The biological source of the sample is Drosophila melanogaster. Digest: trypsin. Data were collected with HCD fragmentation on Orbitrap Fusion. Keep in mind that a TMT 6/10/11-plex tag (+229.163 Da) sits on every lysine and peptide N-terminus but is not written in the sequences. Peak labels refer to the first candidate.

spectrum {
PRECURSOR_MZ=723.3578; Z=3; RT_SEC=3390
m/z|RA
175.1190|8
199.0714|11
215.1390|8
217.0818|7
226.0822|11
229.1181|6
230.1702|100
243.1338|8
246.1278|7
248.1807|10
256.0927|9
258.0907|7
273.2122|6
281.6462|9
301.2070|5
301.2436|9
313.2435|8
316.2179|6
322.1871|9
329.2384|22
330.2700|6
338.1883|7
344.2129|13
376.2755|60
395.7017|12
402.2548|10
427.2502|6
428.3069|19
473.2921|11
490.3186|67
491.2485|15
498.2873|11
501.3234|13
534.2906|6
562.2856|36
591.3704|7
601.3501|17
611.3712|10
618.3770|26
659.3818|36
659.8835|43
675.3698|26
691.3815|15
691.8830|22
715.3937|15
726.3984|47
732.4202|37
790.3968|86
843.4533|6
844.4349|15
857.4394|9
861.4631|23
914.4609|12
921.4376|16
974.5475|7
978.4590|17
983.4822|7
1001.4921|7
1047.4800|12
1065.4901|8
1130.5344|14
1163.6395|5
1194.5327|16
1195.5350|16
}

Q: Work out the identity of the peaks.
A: tag ion at 230.17; b(5) at 790.40; y(2) at 490.32; y(1) at 376.28; b(5)-CH4SO at 726.40; y(4) at 732.42; b(3) at 562.29; y(3) at 618.38; b(4) at 675.37; y(5) at 861.46; y(3)-NH3 at 601.35; b(7) at 978.46; b(9) isotope at 1195.54; b(9) at 1194.53; b(6) at 921.44; b(2) at 491.25; y(5)-NH3 at 844.43; y(4)-NH3 at 715.39; b(9)-CH4SO at 1130.53; b(1) at 344.21; b(8)-H2O at 1047.48; b(7)-CH4SO at 914.46; y(2)-NH3 at 473.29; b(3)-CH4SO at 498.29; internal-SE-H2O at 199.07; b(4)-CH4SO at 611.37; b(6)-CH4SO at 857.44; internal-EL-CO at 215.14; b(8) at 1065.49; internal-EL at 243.13; internal-SE at 217.08; b(8)-CH4SO at 1001.49; y(6) at 974.55; a(1) at 316.22; y(5)-H2O at 843.45; a(3) at 534.29; b(2)-CH4SO at 427.25; internal-LD at 229.12

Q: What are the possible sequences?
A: NM(ox)ALDMGSELENQNK, probability 90%